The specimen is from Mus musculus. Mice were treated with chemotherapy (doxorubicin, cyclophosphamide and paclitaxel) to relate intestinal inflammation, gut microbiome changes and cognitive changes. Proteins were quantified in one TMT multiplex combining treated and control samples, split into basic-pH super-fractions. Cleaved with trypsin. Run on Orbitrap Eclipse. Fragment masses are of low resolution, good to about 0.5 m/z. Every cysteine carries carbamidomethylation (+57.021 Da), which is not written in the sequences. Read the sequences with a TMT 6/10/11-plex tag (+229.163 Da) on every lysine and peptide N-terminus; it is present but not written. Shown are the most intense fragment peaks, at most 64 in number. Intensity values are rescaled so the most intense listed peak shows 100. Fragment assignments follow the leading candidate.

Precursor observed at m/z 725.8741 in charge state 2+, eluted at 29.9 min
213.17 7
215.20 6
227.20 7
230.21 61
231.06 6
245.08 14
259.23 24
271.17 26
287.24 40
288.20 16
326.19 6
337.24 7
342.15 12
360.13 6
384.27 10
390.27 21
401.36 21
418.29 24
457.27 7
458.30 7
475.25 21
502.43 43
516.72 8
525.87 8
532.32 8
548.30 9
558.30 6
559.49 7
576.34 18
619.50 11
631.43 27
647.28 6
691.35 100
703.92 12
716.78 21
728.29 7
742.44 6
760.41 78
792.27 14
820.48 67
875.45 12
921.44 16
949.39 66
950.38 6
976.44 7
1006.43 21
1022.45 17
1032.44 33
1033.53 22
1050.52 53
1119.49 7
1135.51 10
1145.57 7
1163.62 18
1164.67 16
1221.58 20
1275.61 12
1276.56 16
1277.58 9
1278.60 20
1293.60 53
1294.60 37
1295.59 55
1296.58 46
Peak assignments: 691.35 (b5), 760.41 (y6), 820.48 (b6), 949.39 (b7), 1050.52 (b8), 502.43 (y4), 287.24 (b1), 1032.44 (b8-H2O), 631.43 (y5), 271.17 (y2-NH3), 418.29 (b2), 259.23 (a1), 1033.53 (y9), 716.78 (p-H2O^2+), 475.25 (b3), 401.36 (y3), 390.27 (a2), 576.34 (b4), 1163.62 (b9), 921.44 (a7), 1276.56 (b10), 875.45 (y7), 384.27 (y3-NH3), 548.30 (a4), 1277.58 (b10 isotope), 976.44 (y8), 457.27 (b3-H2O), 1145.57 (b9-H2O), 950.38 (b7 isotope), 558.30 (b4-H2O), 742.44 (y6-H2O)
Assignment: GMGTDEETLIR - 99%
PTMs: only the fixed ones | Formula: C57[13C]4H104N15[15N]O22S | Calculated mass: 1449.7336 Da | Precursor error: +0.0 ppm | Explained intensity: 60% | Bond coverage: 10 of 10 | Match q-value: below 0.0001 | Protein's organism: Mus musculus | Neutral mass: 1449.734 Da